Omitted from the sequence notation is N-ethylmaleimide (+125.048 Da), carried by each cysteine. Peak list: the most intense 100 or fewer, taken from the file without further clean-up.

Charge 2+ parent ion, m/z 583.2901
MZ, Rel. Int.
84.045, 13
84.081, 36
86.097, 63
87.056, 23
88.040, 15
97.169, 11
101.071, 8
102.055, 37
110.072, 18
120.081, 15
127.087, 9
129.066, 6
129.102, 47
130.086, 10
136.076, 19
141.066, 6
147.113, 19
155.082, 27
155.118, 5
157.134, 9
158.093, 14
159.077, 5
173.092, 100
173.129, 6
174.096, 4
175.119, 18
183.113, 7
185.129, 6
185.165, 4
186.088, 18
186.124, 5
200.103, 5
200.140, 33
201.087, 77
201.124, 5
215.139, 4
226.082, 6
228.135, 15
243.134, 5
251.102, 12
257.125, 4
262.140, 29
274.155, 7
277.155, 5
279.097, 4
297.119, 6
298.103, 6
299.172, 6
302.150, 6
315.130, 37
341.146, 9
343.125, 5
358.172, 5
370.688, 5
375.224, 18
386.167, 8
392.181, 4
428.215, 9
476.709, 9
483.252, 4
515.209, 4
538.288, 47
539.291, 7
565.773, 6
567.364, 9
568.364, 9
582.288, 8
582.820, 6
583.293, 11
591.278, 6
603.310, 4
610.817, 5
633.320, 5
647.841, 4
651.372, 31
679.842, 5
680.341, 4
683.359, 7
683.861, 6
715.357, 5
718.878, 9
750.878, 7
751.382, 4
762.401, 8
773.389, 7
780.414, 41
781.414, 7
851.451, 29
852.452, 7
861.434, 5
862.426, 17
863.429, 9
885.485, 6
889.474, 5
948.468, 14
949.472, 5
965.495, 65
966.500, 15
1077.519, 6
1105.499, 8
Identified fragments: 84.045 [imm. E-H2O] | 84.081 [imm. K-NH3] | 86.097 [imm. L/I] | 87.056 [imm. N] | 88.040 [imm. D] | 102.055 [imm. E] | 129.102 [y1-H2O] | 130.086 [y1-NH3] | 136.076 [imm. Y] | 147.113 [y1] | 158.093 [int(NA-CO)] | 173.092 [a2] | 174.096 [a2 M+1] | 186.088 [int(NA)] | 201.087 [b2] | 215.139 [int(EI-CO)] | 243.134 [int(EI)] | 262.140 [y2] | 277.155 [int(IY)] | 297.119 [b3-H2O] | 298.103 [b3-NH3] | 315.130 [b3] | 358.172 [a4] | 375.224 [y3] | 386.167 [b4] | 392.181 [int(YLD)] | 428.215 [int(NAEI)] | 483.252 [y8^2] | 515.209 [b5] | 538.288 [y4] | 539.291 [y4 M+1] | 583.293 [parent^2] | 651.372 [y5] | 762.401 [y6-H2O] | 780.414 [y6] | 781.414 [y6 M+1] | 851.451 [y7] | 852.452 [y7 M+1] | 948.468 [y8-NH3] | 949.472 [y8-NH3 M+1] | 965.495 [y8] | 966.500 [y8 M+1] | 1077.519 [y9-NH3]
Proposed peptide: AENAEIYLDK
ID confidence: almost certain, 99%
Modified residues: none
Chemical formula: C51H80N12O19
Theoretical neutral mass: 1164.5663 Da
Mass error: -0.5 ppm
Intensity explained: 67%
Bonds covered: 8 of 9
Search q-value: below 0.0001
Protein match: LD47995p (dSLC5A3, Q8SWV5)
Protein positions: 538-547
Species: Drosophila melanogaster
Measured neutral mass: 1164.566 Da
Residues whose order the peaks leave open: A1-E2

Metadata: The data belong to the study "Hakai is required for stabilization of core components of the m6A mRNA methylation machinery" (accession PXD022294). Source species: Drosophila melanogaster. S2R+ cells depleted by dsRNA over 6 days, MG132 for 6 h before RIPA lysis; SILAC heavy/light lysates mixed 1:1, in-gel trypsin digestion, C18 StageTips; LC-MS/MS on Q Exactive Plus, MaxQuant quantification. Peptides were produced with trypsin as the protease. Mass spectrometer Q Exactive Plus, fragmentation HCD.